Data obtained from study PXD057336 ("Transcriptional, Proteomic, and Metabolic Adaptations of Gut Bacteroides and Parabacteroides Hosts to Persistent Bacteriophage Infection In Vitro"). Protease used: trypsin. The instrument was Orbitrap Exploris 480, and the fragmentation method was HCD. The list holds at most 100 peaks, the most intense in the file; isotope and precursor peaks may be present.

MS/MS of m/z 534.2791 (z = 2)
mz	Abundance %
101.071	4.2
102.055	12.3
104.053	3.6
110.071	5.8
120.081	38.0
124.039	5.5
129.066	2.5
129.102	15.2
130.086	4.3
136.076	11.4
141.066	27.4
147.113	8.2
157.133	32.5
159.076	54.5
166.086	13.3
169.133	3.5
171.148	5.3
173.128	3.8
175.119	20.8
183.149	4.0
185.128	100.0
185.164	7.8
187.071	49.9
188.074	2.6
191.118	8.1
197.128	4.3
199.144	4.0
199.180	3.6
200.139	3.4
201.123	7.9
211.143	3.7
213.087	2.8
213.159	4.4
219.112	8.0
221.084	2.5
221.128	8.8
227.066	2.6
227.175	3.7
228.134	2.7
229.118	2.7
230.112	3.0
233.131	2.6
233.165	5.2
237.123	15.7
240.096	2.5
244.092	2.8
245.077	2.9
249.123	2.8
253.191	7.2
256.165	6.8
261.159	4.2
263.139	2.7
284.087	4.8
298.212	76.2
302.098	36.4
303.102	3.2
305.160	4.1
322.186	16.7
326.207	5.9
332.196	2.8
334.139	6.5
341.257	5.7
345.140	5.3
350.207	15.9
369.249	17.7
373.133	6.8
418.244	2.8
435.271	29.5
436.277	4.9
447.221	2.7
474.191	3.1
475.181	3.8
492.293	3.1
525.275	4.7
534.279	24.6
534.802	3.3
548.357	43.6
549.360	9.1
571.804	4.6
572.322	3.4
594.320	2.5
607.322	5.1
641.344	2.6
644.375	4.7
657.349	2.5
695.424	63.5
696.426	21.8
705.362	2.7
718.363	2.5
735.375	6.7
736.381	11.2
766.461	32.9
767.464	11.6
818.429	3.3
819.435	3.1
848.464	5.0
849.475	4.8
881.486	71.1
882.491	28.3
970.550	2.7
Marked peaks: 102.055 -> imm(E); 120.081 -> imm(F); 159.076 -> a2; 175.119 -> y1; 187.071 -> b2; 188.074 -> b2 13C; 191.118 -> AF-CO internal; 199.180 -> LL-CO internal; 219.112 -> AF internal; 227.066 -> ED-H2O internal; 227.175 -> LL internal; 233.165 -> FL-CO internal; 245.077 -> ED internal; 261.159 -> FL internal; 284.087 -> b3-H2O; 302.098 -> b3; 303.102 -> b3 13C; 305.160 -> y2-NH3; 322.186 -> y2; 332.196 -> AFL internal; 334.139 -> DAF internal; 345.140 -> a4; 373.133 -> b4; 418.244 -> y3-NH3; 435.271 -> y3; 436.277 -> y3 13C; 447.221 -> DAFL internal; 525.275 -> parent-H2O++; 534.279 -> parent++; 548.357 -> y4; 549.360 -> y4 13C; 695.424 -> y5; 696.426 -> y5 13C; 766.461 -> y6; 767.464 -> y6 13C; 881.486 -> y7; 882.491 -> y7 13C
Potential peptides: {"GEDAFLLFR": 0.99}
PTMs: none; Chemical formula: C50H74N12O14; Precursor mass error: -1.0 ppm; Backbone bonds with an ion: 7 of 8; Precursor neutral mass: 1066.544 Da; Residues whose order the peaks leave open: G1-E2